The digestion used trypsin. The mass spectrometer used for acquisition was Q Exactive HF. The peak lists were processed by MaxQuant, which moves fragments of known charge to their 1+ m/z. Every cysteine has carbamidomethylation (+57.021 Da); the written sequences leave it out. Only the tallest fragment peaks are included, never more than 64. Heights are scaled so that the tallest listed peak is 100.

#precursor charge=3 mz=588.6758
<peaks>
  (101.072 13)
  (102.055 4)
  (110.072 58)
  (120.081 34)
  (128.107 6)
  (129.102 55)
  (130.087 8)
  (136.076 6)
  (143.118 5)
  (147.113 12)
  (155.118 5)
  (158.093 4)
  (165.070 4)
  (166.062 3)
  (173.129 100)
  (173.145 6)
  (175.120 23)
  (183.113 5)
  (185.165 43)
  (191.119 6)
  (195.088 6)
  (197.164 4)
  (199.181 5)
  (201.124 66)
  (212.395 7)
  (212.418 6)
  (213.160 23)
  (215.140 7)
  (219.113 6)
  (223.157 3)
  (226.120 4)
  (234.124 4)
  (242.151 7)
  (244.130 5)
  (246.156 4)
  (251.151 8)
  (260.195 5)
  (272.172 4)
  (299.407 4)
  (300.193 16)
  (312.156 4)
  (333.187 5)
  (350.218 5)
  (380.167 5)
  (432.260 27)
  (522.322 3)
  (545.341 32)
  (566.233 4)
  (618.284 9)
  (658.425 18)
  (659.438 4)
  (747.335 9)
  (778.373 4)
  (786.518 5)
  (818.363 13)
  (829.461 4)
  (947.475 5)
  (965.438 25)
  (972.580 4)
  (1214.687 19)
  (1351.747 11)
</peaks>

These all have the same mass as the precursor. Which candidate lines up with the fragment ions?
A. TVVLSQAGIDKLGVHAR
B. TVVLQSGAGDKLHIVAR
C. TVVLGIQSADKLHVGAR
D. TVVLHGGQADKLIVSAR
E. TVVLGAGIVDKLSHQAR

Chosen: D (TVVLHGGQADKLIVSAR).

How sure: 99%
Fragment assignments:
m/z 101.072: Q immonium
m/z 110.072: H immonium
m/z 158.093: y1-NH3
m/z 173.129: a2
m/z 175.120: y1
m/z 183.113: b2-H2O
m/z 185.165: int VL-CO
m/z 195.088: int HG
m/z 201.124: b2
m/z 213.160: int VL
m/z 223.157: int LH-CO
m/z 244.130: int DK
m/z 246.156: y2
m/z 251.151: int LH
m/z 300.193: b3
m/z 333.187: y3
m/z 350.218: int VLH
m/z 380.167: int HGGQ
m/z 432.260: y4
m/z 545.341: y5
m/z 658.425: y6
m/z 786.518: y7
m/z 972.580: y9
m/z 1214.687: y12
m/z 1351.747: y13